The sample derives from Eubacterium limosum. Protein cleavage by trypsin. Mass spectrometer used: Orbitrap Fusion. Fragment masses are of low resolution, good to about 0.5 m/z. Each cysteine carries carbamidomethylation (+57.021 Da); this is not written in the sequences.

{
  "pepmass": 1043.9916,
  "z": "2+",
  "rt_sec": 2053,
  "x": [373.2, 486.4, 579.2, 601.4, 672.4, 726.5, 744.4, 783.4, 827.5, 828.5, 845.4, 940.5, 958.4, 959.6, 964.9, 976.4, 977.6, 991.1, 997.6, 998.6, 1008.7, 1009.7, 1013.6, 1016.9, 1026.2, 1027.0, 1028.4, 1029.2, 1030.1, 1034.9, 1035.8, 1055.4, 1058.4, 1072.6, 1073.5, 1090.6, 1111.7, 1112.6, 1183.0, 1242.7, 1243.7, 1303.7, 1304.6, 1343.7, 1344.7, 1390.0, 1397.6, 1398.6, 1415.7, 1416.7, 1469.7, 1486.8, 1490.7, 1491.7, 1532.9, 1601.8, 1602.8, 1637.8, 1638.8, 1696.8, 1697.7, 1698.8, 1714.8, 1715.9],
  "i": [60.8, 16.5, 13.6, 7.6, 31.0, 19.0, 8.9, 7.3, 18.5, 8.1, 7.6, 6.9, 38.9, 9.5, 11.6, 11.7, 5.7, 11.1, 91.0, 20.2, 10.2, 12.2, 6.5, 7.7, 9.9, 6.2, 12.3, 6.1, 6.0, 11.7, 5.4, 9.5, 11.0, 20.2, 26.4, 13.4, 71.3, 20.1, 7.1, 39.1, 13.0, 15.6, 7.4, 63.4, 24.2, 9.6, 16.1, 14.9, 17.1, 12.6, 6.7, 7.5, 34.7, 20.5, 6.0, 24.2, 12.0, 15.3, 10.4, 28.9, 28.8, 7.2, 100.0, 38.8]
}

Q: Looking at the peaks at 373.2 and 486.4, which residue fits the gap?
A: A residue mass of 113.1, that of leucine or isoleucine (L/I), matches the observed gap of 113.2.

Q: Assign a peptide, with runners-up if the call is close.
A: GTYGAFFTMNPEVADIPEK (0.99)

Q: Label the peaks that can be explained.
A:
373.2 → y3
486.4 → y4
579.2 → b6-H2O
601.4 → y5
672.4 → y6
726.5 → b7-H2O
744.4 → b7
827.5 → b8-H2O
828.5 → b8-H2O M+1
845.4 → b8
958.4 → b9-H2O
959.6 → b9-H2O M+1
964.9 → y17²⁺
976.4 → b9
997.6 → y9
998.6 → y9 M+1
1034.9 → precursor-H2O²⁺
1072.6 → b10-H2O
1073.5 → b10-NH3
1090.6 → b10
1111.7 → y10
1112.6 → y10 M+1
1242.7 → y11
1243.7 → y11 M+1
1343.7 → y12
1344.7 → y12 M+1
1397.6 → b13-H2O
1415.7 → b13
1416.7 → b13 M+1
1469.7 → b14-NH3
1486.8 → b14
1490.7 → y13
1491.7 → y13 M+1
1601.8 → b15
1602.8 → b15 M+1
1637.8 → y14
1638.8 → y14 M+1
1696.8 → b16-H2O
1714.8 → b16
1715.9 → b16 M+1